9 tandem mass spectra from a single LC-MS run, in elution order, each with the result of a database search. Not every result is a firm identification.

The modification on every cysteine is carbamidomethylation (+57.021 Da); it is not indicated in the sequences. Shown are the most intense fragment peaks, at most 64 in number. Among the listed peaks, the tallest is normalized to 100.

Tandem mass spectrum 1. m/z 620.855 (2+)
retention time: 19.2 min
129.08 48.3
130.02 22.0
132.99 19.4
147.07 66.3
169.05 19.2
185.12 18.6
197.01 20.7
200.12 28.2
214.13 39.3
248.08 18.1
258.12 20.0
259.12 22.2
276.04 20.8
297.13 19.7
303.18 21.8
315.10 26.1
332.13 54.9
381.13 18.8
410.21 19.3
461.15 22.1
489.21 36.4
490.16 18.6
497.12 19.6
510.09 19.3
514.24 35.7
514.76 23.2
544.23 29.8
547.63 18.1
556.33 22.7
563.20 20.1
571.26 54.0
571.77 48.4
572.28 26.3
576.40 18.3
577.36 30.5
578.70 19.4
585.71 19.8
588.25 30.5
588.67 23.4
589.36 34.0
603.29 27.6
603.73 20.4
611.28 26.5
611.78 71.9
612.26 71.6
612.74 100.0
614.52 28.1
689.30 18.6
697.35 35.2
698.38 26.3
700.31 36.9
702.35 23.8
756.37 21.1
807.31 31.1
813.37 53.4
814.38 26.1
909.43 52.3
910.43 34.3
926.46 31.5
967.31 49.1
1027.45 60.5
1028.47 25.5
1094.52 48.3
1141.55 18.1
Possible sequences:
1. VNTLIRPDGQK: confident, 98%
Elemental formula: C53H93N17O17
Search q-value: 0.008
Measured neutral mass: 1239.695 Da
Stretches of unproven order: P7-D8, G9-Q10
Annotated peaks: 612.74 is precursor-NH3²⁺, 611.78 is precursor-H2O²⁺, 147.07 is y1, 1027.45 is y9, 332.13 is y3, 571.26 is y10²⁺, 813.37 is y7, 909.43 is b8, 129.08 is y1-H2O, 1094.52 is b10, 214.13 is b2, 700.31 is y6, 514.24 is y9²⁺, 697.35 is b6, 910.43 is b8 13C, 926.46 is y8, 544.23 is y5, 315.10 is b3, 814.38 is y7 13C, 1028.47 is y9 13C, 197.01 is b2-NH3, 258.12 is y2-NH3, 297.13 is b3-H2O, 410.21 is b4-H2O, 1141.55 is y10

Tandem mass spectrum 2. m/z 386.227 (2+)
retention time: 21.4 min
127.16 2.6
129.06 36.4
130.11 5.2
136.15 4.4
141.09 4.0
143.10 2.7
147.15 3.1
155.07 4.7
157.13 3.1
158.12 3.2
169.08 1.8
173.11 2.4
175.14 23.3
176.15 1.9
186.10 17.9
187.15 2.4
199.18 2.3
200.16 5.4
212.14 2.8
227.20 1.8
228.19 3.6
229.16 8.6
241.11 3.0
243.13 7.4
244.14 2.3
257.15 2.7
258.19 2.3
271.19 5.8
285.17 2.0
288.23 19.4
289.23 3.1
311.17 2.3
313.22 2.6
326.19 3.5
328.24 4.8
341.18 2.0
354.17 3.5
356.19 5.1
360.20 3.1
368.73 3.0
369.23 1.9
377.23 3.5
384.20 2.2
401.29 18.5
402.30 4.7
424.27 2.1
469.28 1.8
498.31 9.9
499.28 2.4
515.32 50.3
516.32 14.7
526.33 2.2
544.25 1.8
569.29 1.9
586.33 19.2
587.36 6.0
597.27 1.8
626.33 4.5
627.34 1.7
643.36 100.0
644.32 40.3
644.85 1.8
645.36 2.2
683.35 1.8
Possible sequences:
1. GAGANILR: probable, 95%
Elemental formula: C32H58N12O10
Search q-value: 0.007
Measured neutral mass: 770.439 Da
Stretches of unproven order: G1-A2
Annotated peaks: 643.36 is y6, 515.32 is y4, 644.32 is y6 13C, 129.06 is b2, 175.14 is y1, 288.23 is y2, 586.33 is y5, 401.29 is y3, 186.10 is b3, 516.32 is y4 13C, 498.31 is y4-NH3, 229.16 is a4, 587.36 is y5 13C, 271.19 is y2-NH3, 402.30 is y3 13C, 626.33 is y6-NH3, 354.17 is b5-NH3, 157.13 is y1-H2O, 257.15 is b4, 499.28 is y4-NH3 13C, 627.34 is y6-NH3 13C

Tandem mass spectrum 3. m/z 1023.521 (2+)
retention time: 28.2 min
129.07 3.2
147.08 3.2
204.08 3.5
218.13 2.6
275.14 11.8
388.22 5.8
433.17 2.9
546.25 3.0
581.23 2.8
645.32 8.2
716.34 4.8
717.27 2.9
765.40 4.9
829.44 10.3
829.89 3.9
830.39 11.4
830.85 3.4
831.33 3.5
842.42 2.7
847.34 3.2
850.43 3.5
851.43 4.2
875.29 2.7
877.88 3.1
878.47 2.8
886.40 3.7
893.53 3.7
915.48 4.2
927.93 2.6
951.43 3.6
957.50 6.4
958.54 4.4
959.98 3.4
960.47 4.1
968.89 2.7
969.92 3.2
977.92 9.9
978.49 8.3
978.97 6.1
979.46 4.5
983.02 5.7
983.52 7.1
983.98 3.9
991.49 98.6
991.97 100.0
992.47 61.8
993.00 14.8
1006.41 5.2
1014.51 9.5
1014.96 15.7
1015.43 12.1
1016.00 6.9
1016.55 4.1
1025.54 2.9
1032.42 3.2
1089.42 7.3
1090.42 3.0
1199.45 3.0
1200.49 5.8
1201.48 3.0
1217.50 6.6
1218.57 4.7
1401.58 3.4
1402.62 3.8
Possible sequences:
1. M[+15.9949]RELVAIQGGQCGNQIGAK: confident, 99%
Elemental formula: C83H144N28O28S2
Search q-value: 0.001
Measured neutral mass: 2045.027 Da
Stretches of unproven order: M1-E3, G10-Q11, C12-Q15
Annotated peaks: 275.14 is y3, 830.39 is y8-NH3, 829.44 is b7, 645.32 is b5, 1089.42 is y11, 1217.50 is y12, 957.50 is b8, 1200.49 is y12-NH3, 388.22 is y4, 716.34 is b6, 1218.57 is y12 13C, 958.54 is b8 13C, 1401.58 is y14, 847.34 is y8, 129.07 is y1-H2O, 147.08 is y1, 1032.42 is y10, 1201.48 is y12-NH3 13C, 1090.42 is y11 13C, 546.25 is b4, 433.17 is b3, 717.27 is b6 13C, 218.13 is y2

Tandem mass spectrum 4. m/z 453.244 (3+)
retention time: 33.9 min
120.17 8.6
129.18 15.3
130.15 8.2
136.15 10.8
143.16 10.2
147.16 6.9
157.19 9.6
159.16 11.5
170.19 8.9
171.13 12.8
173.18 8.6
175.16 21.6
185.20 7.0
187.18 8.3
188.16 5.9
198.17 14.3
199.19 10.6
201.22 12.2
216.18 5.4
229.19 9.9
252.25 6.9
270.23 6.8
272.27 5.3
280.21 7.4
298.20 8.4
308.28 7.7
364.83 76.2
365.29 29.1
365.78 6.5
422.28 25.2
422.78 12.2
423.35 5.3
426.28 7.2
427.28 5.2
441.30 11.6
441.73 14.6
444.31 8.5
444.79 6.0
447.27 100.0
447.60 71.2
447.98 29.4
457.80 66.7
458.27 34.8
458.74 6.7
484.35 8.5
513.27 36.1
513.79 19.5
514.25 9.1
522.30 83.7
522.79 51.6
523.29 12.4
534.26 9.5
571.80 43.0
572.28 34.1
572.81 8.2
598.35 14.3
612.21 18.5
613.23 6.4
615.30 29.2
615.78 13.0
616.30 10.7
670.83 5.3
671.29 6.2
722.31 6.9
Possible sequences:
1. QSVEADINGLRR: probable, 95%
Elemental formula: C55H96N20O20
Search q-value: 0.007
Measured neutral mass: 1356.710 Da
Stretches of unproven order: Q1-S2, E4-A5, N8-R11
Annotated peaks: 447.27 is precursor-H2O³⁺, 522.30 is y9²⁺, 364.83 is y6²⁺, 457.80 is y8²⁺ or b9²⁺, 571.80 is y10²⁺, 615.30 is y5 or y11²⁺, 422.28 is y7²⁺, 175.16 is y1, 598.35 is y5-NH3, 198.17 is b2-H2O, 157.19 is y1-H2O, 444.31 is y3 or b4, 484.35 is y4-NH3, 298.20 is b3-NH3, 308.28 is y5²⁺, 216.18 is b2

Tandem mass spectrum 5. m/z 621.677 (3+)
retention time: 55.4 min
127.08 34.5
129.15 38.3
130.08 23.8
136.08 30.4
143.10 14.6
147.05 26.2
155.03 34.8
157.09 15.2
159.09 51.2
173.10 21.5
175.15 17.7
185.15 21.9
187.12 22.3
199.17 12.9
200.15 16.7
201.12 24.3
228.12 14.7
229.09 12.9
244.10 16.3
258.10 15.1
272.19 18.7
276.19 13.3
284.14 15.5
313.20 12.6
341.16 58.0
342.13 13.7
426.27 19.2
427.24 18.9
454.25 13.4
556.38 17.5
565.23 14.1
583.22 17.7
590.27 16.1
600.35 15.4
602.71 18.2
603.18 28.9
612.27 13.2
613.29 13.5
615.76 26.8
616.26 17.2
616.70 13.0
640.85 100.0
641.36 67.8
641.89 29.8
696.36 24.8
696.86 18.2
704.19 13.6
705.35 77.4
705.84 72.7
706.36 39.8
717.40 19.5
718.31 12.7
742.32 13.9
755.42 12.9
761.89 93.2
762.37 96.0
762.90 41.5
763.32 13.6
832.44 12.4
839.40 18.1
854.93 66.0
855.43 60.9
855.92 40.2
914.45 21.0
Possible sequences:
1. GPWLEPLRGPNGLSLEK: probable, 90%
Elemental formula: C85H135N23O24
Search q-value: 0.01
Measured neutral mass: 1862.009 Da
Stretches of unproven order: G1-P2, P6-R8, G9-L15
Annotated peaks: 640.85 is y12²⁺, 762.37 is y14²⁺, 705.35 is y13²⁺, 854.93 is y15²⁺, 341.16 is b3, 159.09 is imm(W), 129.15 is y1-H2O, 155.03 is b2, 127.08 is a2, 615.76 is precursor-H2O³⁺, 147.05 is y1, 914.45 is y9, 583.22 is b5, 258.10 is y2-H2O, 565.23 is b5-H2O, 742.32 is y7-H2O, 454.25 is b4, 276.19 is y2, 313.20 is a3

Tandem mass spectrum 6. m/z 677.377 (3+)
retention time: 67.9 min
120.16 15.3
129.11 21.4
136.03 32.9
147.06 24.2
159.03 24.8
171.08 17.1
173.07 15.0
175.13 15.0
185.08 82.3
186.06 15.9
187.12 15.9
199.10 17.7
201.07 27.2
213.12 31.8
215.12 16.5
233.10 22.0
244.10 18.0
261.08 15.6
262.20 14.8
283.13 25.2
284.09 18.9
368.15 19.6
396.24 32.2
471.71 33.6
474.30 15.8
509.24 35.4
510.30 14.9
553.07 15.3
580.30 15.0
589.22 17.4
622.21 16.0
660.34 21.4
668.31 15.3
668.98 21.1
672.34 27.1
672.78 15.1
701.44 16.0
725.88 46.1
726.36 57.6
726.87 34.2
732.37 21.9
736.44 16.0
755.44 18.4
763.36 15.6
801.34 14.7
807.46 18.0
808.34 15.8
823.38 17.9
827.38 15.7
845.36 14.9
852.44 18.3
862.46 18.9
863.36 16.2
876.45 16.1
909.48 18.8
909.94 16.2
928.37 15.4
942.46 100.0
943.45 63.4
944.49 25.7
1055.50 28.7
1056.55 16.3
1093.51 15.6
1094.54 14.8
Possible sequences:
1. VIFGYPGGAILPIYDAVHK: confident, 99%
Elemental formula: C99H148N22O24
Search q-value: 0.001
Measured neutral mass: 2029.109 Da
Stretches of unproven order: V1-I2, F3-G4, P6-A9, Y14-V17
Annotated peaks: 942.46 is y8, 185.08 is a2, 943.45 is y8 13C, 726.36 is y14²⁺, 471.71 is y8²⁺, 136.03 is imm(Y), 213.12 is b2, 1055.50 is y9, 147.06 is y1, 732.37 is y6, 284.09 is y2, 862.46 is b9, 909.48 is y17²⁺, 807.46 is y15²⁺, 1056.55 is y9 13C, 763.36 is a8, 120.16 is imm(F), 580.30 is b5, 845.36 is y7

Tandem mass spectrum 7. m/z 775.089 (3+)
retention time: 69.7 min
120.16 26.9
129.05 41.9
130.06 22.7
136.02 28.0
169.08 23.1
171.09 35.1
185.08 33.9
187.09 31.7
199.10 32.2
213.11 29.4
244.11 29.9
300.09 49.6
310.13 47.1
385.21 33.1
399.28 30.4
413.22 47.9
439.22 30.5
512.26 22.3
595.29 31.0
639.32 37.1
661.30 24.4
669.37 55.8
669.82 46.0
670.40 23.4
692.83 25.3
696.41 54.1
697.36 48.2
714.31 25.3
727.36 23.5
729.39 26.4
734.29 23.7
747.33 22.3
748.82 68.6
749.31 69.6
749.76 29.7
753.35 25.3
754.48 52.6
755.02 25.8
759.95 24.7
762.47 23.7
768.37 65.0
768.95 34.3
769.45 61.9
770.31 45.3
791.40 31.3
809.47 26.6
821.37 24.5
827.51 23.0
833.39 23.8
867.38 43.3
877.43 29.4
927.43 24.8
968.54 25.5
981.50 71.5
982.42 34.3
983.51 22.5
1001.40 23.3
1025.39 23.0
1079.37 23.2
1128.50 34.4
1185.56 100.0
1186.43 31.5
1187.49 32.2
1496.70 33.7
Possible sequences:
1. LGEIVTTIPTIGFNVETVEYK: confident, 99%
Elemental formula: C107H171N23O34
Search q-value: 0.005
Measured neutral mass: 2322.245 Da
Stretches of unproven order: L1-G2, P9-I11, T17-V18, Y20-K21
Annotated peaks: 1185.56 is y10, 981.50 is y8, 749.31 is y13²⁺, 768.37 is y6, 696.41 is b7-H2O, 300.09 is b3, 413.22 is b4, 310.13 is y2, 867.38 is y7, 129.05 is y1-H2O, 639.32 is y5, 171.09 is b2, 1128.50 is y9, 982.42 is y8 13C, 1496.70 is y13, 1186.43 is y10 13C, 595.29 is b6-H2O, 439.22 is y3, 136.02 is imm(Y), 120.16 is imm(F), 809.47 is b8-H2O, 729.39 is b14²⁺, 714.31 is b7, 827.51 is b8, 512.26 is b5

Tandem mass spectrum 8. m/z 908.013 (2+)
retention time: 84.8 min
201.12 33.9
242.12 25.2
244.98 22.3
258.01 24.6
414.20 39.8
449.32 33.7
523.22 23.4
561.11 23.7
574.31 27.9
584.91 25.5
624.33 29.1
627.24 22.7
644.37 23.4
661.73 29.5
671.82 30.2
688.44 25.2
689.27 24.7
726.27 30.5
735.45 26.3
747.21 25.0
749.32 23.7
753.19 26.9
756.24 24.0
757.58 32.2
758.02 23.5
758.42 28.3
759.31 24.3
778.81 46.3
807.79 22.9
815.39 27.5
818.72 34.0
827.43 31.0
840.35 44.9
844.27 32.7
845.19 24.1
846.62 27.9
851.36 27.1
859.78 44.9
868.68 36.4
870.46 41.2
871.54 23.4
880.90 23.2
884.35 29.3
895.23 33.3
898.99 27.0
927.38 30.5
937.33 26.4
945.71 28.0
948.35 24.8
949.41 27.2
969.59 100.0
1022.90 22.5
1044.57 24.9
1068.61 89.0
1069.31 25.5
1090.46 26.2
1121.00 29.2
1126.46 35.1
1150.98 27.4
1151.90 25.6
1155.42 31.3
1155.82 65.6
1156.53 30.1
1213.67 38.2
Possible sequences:
1. EVGDGTTSVVIIAAELLK: possible, 40%
2. EVGDGTTSVVILAAELLK: possible, 40%
I/L variants: identical fragment masses.
Measured neutral mass: 1814.011 Da
Annotated peaks for the leading candidate: 969.59 is y9, 1068.61 is y10, 1155.82 is y11, 870.46 is y8, 201.12 is a2, 757.58 is y7, 927.38 is b10-H2O, 898.99 is precursor-H2O²⁺, 242.12 is y2-H2O, 747.21 is b8, 258.01 is a3, 871.54 is y8 13C, 644.37 is y6, 627.24 is y6-NH3

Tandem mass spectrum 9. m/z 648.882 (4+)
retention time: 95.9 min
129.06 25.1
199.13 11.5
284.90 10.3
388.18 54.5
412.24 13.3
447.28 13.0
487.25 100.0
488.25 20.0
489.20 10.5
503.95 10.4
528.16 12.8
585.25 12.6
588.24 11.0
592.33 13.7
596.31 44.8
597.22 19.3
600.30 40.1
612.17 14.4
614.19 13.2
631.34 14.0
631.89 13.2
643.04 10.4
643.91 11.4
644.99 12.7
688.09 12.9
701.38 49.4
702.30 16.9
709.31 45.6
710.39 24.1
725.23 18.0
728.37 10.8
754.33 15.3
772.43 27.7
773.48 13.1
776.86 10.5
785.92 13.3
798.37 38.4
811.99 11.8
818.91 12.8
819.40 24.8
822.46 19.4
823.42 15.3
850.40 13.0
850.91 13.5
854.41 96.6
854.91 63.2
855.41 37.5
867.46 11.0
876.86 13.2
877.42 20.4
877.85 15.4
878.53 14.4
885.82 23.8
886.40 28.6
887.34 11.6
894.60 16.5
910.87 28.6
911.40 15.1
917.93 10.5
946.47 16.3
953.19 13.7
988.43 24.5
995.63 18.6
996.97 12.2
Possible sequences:
1. TGKPLVIIAEDIEKEALATLVVNR: confident, 99%
Elemental formula: C116H202N30O36
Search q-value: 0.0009
Measured neutral mass: 2591.499 Da
Stretches of unproven order: T1-V6, I12-E15, V22-R24
Annotated peaks: 487.25 is y4, 854.41 is b16²⁺, 388.18 is y3, 701.38 is y6, 709.31 is b7, 596.31 is b6, 600.30 is y5, 886.40 is y16²⁺, 772.43 is y7, 819.40 is b15²⁺, 710.39 is b7 13C, 488.25 is y4 13C, 822.46 is b8, 597.22 is b6 13C, 702.30 is y6 13C, 946.47 is b18²⁺, 754.33 is b14²⁺ or y7-H2O, 850.91 is y15²⁺, 785.92 is y14²⁺, 773.48 is y7 13C, 447.28 is b9²⁺, 996.97 is b19²⁺, 867.46 is y8-H2O, 728.37 is y13²⁺

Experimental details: Conditions of this sample: organism: marine plankton community; material: filtered near-surface seawater particles. Enzyme: trypsin. Measured on Orbitrap Fusion (HCD). Fragment tolerance: 0.5 m/z.